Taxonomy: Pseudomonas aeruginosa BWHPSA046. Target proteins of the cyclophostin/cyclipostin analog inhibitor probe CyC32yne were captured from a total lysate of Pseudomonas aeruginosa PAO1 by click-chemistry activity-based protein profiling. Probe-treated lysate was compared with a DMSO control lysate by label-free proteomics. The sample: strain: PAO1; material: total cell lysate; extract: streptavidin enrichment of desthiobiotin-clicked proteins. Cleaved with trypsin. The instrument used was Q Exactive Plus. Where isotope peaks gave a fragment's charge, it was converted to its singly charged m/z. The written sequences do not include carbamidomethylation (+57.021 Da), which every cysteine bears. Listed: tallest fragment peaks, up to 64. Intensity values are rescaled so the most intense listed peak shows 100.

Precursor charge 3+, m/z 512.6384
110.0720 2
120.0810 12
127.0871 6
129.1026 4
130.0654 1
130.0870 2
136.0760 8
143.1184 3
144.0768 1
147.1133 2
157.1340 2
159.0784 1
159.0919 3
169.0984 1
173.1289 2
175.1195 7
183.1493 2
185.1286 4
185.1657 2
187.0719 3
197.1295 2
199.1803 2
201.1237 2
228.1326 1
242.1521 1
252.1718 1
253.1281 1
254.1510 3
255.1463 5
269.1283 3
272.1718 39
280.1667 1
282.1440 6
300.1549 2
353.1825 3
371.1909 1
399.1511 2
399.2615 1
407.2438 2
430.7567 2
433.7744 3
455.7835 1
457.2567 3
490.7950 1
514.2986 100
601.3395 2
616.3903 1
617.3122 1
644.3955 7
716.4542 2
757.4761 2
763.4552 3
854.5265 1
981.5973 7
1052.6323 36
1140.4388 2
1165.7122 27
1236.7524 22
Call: EGLALAAALLRPQGR (confidence 99%)
Modifications: none
Chemical formula: C67H118N22O19
Error: -0.6 ppm
Explained intensity: 33%
Bonds covered: 8 of 14
Source protein: Pyochelin synthetase PchE (pchE, G3XCV2)
Location: 1211-1225
Taxon: Pseudomonas aeruginosa
Precursor neutral mass: 1534.893 Da
Peak assignments: 159.0784 is a2, 175.1195 is y1, 187.0719 is b2, 242.1521 is internal GLA, 282.1440 is b3-H2O, 300.1549 is b3, 353.1825 is b4-H2O, 371.1909 is b4, 455.7835 is y8 2+, 457.2567 is y4, 981.5973 is y9, 1052.6323 is y10, 1165.7122 is y11, 1236.7524 is y12